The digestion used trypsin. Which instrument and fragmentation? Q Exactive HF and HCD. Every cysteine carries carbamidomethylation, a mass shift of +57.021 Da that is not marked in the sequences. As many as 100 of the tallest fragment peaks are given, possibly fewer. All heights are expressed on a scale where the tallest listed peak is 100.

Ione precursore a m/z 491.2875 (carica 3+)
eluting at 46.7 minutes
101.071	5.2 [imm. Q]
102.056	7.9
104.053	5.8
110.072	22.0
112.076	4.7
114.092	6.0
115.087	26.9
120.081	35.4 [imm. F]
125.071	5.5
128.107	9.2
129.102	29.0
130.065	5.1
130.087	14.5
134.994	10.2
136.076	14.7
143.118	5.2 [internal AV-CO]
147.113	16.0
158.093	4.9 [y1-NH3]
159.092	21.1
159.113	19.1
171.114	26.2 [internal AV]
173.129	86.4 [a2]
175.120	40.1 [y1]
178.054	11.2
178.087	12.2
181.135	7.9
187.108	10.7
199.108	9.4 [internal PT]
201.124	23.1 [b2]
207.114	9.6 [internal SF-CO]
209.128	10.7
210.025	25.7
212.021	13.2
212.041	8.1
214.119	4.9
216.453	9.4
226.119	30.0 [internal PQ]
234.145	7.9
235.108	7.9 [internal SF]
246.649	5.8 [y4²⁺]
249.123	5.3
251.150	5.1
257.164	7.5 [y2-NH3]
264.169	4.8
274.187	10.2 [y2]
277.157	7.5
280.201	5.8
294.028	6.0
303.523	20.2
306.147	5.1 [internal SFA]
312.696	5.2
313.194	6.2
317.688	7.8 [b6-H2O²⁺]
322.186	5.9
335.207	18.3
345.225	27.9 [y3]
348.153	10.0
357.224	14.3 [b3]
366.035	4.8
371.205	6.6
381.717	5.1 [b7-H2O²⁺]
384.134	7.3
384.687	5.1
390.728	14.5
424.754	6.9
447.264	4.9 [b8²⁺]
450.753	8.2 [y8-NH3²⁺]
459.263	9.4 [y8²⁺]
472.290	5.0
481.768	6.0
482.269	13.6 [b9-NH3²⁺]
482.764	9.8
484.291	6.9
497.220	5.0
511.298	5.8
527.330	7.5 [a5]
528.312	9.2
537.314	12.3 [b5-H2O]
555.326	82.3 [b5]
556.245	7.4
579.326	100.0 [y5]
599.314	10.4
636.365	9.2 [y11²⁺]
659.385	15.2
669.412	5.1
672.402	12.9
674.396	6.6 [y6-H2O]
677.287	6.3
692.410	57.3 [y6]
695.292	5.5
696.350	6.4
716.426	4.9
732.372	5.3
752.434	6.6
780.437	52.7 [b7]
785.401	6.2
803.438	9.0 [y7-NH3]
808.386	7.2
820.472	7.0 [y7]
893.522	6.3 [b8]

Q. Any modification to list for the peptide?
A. None.

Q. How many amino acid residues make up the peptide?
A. 13 residues long.

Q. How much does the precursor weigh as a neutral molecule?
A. M = (m/z − 1.00728) × 3 = 1470.841 Da.

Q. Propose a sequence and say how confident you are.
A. SLRPTPQLSFAVR - 0.99